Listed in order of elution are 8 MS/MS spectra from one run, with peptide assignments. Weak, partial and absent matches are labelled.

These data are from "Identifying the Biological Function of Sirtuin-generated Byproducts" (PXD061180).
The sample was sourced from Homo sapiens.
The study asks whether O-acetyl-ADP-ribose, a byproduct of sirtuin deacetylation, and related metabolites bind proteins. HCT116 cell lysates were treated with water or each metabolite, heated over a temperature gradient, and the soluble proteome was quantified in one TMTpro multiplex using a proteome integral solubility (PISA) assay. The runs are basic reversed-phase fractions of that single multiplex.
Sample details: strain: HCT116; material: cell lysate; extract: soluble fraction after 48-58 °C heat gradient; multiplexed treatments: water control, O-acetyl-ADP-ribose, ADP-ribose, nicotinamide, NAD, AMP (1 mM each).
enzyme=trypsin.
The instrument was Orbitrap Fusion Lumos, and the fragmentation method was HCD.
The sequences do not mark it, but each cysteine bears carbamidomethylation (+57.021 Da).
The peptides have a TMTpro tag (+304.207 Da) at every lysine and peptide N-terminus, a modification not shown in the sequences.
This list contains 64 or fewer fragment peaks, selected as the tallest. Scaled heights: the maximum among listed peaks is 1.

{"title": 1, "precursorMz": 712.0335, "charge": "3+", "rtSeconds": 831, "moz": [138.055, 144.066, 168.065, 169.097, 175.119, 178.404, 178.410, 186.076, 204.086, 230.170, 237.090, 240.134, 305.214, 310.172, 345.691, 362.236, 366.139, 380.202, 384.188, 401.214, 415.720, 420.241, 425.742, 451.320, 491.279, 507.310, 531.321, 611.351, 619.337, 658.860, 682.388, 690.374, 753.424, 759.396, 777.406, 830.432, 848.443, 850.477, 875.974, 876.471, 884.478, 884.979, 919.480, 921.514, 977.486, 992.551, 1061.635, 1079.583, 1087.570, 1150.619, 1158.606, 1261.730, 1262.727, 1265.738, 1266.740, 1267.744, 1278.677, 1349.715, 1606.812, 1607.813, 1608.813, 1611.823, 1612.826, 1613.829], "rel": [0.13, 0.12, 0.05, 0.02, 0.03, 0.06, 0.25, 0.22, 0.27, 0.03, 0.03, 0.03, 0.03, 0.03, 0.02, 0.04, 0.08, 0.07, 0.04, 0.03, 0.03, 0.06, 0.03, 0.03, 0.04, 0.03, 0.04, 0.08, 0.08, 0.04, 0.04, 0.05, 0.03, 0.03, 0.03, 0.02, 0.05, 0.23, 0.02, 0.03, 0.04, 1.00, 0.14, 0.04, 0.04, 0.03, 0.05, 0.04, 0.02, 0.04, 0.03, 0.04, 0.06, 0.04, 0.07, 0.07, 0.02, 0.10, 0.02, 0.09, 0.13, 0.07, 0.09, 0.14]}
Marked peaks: {"y1": 175.119, "y3": 401.214, "y5": 611.351, "y6": 682.388, "y7": 753.424, "y8": 850.477, "y8^2+": 425.742, "y9": 921.514, "y10": 992.551, "y11": 1079.583, "y12": 1150.619, "y13": 1278.677, "y14": 1349.715, "b1": 420.241, "b2": 491.279, "b3": 619.337, "b4": 690.374, "b5": 777.406, "b6": 848.443, "b7": 919.480, "b9": 1087.570, "b10": 1158.606, "y3-17": 384.188, "b5-18": 759.396, "b6-18": 830.432, "HexNAc fragment": 138.055, "HexNAc fragment": 144.066, "HexNAc-2H2O": 168.065, "HexNAc-H2O": 186.076, "HexNAc": 204.086, "HexHexNAc": 366.139, "Y0^2+": 884.979, "int. AP": 169.097, "int. AAP": 240.134, "whole tag": 305.214}
Putative peptide: DAQAS(+365.13)AAPAAPLPER - 90%
Modified residues: O-linked sugar of composition HexNAc1Hex1 on S5 | Calculated monoisotopic mass: 2133.0762 Da | Protein match: Equilibrative nucleoside transporter 1 (SLC29A1, Q99808) | Residues: 59-73 | Organism: Homo sapiens | Order not fixed by the main ion series: P11-L12, P13-E14

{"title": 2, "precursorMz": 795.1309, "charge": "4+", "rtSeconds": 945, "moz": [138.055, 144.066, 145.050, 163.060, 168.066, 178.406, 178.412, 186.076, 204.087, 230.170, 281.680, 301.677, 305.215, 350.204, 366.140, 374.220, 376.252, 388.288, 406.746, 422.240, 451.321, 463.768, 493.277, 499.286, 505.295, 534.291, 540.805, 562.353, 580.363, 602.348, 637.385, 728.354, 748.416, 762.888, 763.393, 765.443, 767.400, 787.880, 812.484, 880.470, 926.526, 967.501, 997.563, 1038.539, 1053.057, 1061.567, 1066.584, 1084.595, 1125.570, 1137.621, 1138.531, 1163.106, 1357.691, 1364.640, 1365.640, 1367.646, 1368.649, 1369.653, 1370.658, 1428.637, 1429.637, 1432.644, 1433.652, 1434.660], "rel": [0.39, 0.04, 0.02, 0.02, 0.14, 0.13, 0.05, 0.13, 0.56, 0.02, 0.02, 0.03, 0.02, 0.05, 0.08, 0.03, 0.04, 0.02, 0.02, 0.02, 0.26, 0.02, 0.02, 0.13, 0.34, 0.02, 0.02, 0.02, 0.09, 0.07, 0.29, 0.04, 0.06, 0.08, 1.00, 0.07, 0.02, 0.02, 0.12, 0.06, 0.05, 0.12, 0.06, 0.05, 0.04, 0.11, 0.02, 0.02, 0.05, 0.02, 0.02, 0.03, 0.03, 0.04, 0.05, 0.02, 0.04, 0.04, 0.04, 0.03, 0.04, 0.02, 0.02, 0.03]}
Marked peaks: {"y1": 451.321, "y2": 580.363, "y3": 637.385, "y4": 765.443, "y5": 880.470, "y6": 967.501, "y7": 1038.539, "y8": 1125.570, "b1": 376.252, "b2": 505.295, "b3": 602.348, "b5": 812.484, "b6": 926.526, "b7": 997.563, "b8": 1084.595, "b11": 1357.691, "y2-18": 562.353, "y2-18^2+": 281.680, "y4-17": 748.416, "y4-18^2+": 374.220, "b8-18": 1066.584, "b9-18": 1137.621, "HexNAc fragment": 138.055, "HexNAc fragment": 144.066, "HexNAc-2H2O": 168.066, "HexNAc-H2O": 186.076, "HexNAc": 204.087, "HexHexNAc": 366.140, "Y0^2+": 1061.567, "Y1^2+": 1163.106, "int. PPLN": 422.240, "int. PPLNA": 493.277, "whole tag": 305.215}
Putative peptide: AEPPLN(+1054.37)ASASDQGEK at M+1 - 90%
Modified residues: an N-glycan of composition HexNAc2Hex4 on N6 | Calculated monoisotopic mass: 3175.4899 Da | Protein match: Hypoxia up-regulated protein 1 (HYOU1, Q9Y4L1) | Residues: 926-940 | Organism: Homo sapiens | Order not fixed by the main ion series: P4-L5

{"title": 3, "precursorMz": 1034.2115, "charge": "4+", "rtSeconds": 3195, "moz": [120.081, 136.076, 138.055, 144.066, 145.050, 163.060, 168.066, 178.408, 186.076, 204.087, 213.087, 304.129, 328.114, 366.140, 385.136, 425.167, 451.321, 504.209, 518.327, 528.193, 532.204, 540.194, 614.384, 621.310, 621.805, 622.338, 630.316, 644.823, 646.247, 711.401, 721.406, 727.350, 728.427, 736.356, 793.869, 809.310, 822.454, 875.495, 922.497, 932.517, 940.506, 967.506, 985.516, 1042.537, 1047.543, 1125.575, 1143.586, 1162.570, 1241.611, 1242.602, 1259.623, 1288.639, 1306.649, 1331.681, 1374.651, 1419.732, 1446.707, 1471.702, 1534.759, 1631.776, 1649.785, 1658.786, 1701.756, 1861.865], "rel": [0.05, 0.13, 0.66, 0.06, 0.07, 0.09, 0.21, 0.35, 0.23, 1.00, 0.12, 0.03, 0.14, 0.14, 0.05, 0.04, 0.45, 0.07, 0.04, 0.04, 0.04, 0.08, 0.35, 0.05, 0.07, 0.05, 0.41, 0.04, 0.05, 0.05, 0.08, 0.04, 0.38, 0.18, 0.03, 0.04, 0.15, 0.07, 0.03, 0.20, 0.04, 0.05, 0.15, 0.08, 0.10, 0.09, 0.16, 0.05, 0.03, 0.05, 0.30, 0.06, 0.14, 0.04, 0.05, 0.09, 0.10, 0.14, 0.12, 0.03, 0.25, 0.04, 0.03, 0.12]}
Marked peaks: nothing assigned
Putative peptide: unidentified

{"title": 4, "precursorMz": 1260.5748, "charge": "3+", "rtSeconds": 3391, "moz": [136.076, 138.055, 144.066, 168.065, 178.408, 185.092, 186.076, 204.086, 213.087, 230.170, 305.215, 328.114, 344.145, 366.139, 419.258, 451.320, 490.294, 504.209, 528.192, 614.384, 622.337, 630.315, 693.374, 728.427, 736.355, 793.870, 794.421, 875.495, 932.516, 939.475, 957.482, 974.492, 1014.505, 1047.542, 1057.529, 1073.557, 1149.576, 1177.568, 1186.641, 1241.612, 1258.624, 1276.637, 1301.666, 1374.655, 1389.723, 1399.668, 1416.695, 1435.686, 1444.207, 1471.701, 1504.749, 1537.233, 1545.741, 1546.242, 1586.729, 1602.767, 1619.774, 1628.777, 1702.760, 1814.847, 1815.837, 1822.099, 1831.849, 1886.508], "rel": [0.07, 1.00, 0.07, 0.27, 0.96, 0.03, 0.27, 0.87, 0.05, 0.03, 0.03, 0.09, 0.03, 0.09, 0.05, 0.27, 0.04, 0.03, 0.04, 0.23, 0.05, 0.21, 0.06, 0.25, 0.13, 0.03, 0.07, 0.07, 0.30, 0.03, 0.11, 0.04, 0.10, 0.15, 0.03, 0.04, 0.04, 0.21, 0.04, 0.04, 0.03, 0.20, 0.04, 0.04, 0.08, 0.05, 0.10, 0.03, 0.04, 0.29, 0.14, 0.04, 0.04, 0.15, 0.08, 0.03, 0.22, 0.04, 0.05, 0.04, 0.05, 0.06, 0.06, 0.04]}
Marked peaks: {"y1": 451.320, "y2": 614.384, "y3": 728.427, "y4": 875.495, "y5": 932.516, "y6": 1047.542, "y8^2+": 630.315, "y9": 1374.655, "y10": 1471.701, "y10^2+": 736.355, "y11": 1586.729, "y11^2+": 793.870, "y13": 1814.847, "b1": 419.258, "b2": 490.294, "b6": 974.492, "b7": 1073.557, "b8": 1186.641, "b9": 1301.666, "b10": 1416.695, "b12": 1628.777, "y8-18": 1241.612, "b10-17": 1399.668, "HexNAc fragment": 138.055, "HexNAc fragment": 144.066, "HexNAc-2H2O": 168.065, "HexNAc-H2O": 186.076, "HexNAc": 204.086, "HexHexNAc": 366.139, "Hex2HexNAc": 528.192, "Y0^2+": 1444.207, "Y1^2+": 1545.741, "int. DP-28": 185.092, "int. DP": 213.087, "int. DDP": 328.114, "int. LDD": 344.145, "imm(Y)": 136.076, "whole tag": 305.215, "y13 13C": 1815.837}
Putative peptide: N(+892.32)ATYGYVLDDPDPDDGFNYK - 90%
Modified residues: an N-glycan of composition HexNAc2Hex3 on N1 | Calculated monoisotopic mass: 3778.7017 Da | Protein match: Calumenin (CALU, O43852) | Residues: 131-150 | Organism: Homo sapiens | Order not fixed by the main ion series: T3-Y6, P13-D14

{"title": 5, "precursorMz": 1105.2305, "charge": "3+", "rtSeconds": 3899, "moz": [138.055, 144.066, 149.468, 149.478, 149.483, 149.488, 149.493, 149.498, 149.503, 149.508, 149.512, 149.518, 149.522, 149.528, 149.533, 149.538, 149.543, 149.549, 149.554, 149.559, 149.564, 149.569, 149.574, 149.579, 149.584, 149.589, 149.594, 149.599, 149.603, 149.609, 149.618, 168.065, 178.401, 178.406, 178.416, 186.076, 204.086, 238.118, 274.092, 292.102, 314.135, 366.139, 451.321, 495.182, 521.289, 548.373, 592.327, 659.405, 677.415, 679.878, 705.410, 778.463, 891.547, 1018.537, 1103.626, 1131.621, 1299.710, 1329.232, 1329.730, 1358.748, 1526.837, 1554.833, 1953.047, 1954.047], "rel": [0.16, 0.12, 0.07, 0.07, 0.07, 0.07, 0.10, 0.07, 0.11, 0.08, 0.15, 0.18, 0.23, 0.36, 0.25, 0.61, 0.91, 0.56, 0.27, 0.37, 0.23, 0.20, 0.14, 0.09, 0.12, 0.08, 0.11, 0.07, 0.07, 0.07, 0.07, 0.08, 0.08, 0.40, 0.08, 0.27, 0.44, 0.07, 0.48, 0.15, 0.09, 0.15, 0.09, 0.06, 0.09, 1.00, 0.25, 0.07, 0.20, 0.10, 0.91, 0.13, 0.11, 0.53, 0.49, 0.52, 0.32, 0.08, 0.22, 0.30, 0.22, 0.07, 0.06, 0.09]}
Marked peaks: {"y1": 451.321, "y2": 548.373, "y3": 677.415, "y4": 778.463, "y5": 891.547, "y7": 1103.626, "y10": 1358.748, "y10^2+": 679.878, "y12": 1526.837, "y16": 1953.047, "b2": 521.289, "b3": 592.327, "b4": 705.410, "b7": 1018.537, "b8": 1131.621, "b10": 1299.710, "b13": 1554.833, "y3-18": 659.405, "HexNAc fragment": 138.055, "HexNAc fragment": 144.066, "HexNAc-2H2O": 168.065, "HexNAc-H2O": 186.076, "HexNAc": 204.086, "NeuAc-H2O": 274.092, "NeuAc": 292.102, "HexHexNAc": 366.139, "Y0^2+": 1329.232, "int. PTD": 314.135, "Y0^2+ 13C": 1329.730, "y16 13C": 1954.047}
Putative peptide: SEALPTDLPAPSAPDLTEPK, carrying O-linked sugar of composition HexNAc1Hex1NeuAc1 (+656.228 Da) at an undetermined site - 90%

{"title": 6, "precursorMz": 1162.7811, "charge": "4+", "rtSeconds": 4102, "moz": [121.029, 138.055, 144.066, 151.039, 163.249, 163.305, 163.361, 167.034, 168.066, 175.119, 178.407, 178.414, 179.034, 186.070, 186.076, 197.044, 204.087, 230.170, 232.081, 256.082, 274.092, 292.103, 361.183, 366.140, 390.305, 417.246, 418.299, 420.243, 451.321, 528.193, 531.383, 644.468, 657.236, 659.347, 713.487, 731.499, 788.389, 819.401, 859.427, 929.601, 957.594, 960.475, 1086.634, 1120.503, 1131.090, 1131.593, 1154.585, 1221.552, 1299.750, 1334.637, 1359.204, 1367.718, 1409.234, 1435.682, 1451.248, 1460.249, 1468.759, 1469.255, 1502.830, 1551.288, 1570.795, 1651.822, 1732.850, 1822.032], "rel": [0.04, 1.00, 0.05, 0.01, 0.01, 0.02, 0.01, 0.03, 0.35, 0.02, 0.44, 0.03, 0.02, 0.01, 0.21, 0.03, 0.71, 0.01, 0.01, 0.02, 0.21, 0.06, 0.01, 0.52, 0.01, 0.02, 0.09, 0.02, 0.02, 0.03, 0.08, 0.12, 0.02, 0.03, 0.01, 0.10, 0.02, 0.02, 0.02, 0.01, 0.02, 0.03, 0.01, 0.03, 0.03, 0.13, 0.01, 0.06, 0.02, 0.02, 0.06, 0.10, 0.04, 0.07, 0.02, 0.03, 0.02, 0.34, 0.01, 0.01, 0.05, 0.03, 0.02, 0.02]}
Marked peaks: {"y1": 175.119, "y3": 417.246, "y5": 659.347, "y6": 788.389, "y7": 859.427, "y8": 960.475, "y9": 1120.503, "y10": 1221.552, "y11": 1334.637, "y12": 1435.682, "b1": 418.299, "b2": 531.383, "b3": 644.468, "b4": 731.499, "b6": 957.594, "b7": 1086.634, "b9": 1299.750, "b4-18": 713.487, "a1": 390.305, "a6": 929.601, "HexNAc fragment": 138.055, "HexNAc fragment": 144.066, "HexNAc-2H2O": 168.066, "HexNAc-H2O": 186.076, "HexNAc": 204.087, "NeuAc-H2O": 274.092, "NeuAc": 292.103, "HexHexNAc": 366.140, "Hex2HexNAc": 528.193, "HexHexNAcNeuAc": 657.236, "Y0^2+": 1367.718, "Y1^2+": 1469.255, "Y2^2+": 1570.795, "Y3^2+": 1651.822, "Y4^2+": 1732.850}
Putative peptide: IIISPEEN(+1913.68)VTLTCTAENQLER - 90%
Modified residues: an N-glycan of composition HexNAc4Hex5NeuAc1 on N8 | Calculated monoisotopic mass: 4647.0950 Da | Protein match: CD166 antigen (ALCAM, Q13740) | Residues: 473-493 | Organism: Homo sapiens | Order not fixed by the main ion series: P5-E6, N8-V9, N17-Q18, L19-E20

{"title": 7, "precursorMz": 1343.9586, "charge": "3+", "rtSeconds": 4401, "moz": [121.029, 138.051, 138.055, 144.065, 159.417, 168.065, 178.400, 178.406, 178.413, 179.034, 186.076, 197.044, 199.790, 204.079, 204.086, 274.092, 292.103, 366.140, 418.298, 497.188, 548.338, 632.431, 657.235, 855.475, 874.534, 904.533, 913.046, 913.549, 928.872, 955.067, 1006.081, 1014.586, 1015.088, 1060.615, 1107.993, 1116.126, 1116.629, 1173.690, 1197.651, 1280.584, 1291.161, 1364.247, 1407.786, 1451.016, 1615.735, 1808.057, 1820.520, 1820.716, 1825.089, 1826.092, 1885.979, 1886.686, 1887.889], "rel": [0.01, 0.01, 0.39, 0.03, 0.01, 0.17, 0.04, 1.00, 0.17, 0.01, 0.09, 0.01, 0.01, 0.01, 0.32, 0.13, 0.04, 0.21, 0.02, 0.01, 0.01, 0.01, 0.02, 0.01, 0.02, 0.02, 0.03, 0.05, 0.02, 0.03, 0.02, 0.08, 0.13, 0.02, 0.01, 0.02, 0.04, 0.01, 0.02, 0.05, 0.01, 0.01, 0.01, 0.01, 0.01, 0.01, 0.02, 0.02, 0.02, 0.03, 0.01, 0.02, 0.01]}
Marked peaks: {"y9": 1407.786, "b1": 418.298, "b3": 632.431, "b5": 874.534, "b6": 1060.615, "b7": 1173.690, "y2-17": 548.338, "HexNAc fragment": 138.055, "HexNAc fragment": 144.065, "HexNAc-2H2O": 168.065, "HexNAc-H2O": 186.076, "HexNAc": 204.086, "NeuAc-H2O": 274.092, "NeuAc": 292.103, "HexHexNAc": 366.140, "HexHexNAcNeuAc": 657.235, "Y0^2+": 913.046, "Y1^2+": 1014.586, "Y2^2+": 1116.126, "Y0": 1825.089, "Y0^2+ 13C": 913.549, "Y1^2+ 13C": 1015.088, "Y2^2+ 13C": 1116.629, "Y0 13C": 1826.092}
Putative peptide: LTINQWISN(+2204.77)K - 90%
Modified residues: an N-glycan of composition HexNAc4Hex5NeuAc2 on N9 | Calculated monoisotopic mass: 4028.8479 Da | Protein match: Antithrombin-III (SERPINC1, P41361) | Residues: 217-226 | Organism: Bos taurus | Order not fixed by the main ion series: T2-I3, N4-Q5, S8-K10

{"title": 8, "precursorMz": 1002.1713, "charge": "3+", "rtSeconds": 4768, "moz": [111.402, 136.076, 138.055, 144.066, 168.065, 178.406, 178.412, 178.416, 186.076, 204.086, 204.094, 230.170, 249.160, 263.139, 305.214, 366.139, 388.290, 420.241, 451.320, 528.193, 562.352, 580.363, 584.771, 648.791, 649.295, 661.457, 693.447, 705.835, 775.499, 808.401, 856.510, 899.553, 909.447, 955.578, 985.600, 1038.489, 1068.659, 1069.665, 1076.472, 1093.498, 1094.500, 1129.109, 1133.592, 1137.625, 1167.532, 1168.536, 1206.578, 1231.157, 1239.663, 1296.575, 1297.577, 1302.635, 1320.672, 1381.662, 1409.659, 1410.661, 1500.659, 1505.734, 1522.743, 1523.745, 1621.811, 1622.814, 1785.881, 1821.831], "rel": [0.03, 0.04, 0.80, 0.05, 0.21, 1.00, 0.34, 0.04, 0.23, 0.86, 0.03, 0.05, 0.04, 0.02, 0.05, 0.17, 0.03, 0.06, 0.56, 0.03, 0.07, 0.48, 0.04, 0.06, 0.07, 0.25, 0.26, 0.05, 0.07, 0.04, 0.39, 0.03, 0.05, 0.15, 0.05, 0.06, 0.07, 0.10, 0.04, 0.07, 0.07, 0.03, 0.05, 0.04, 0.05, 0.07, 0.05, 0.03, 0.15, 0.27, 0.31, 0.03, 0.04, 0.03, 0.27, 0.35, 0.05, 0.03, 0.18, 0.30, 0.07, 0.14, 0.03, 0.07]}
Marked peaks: nothing assigned
Putative peptide: unknown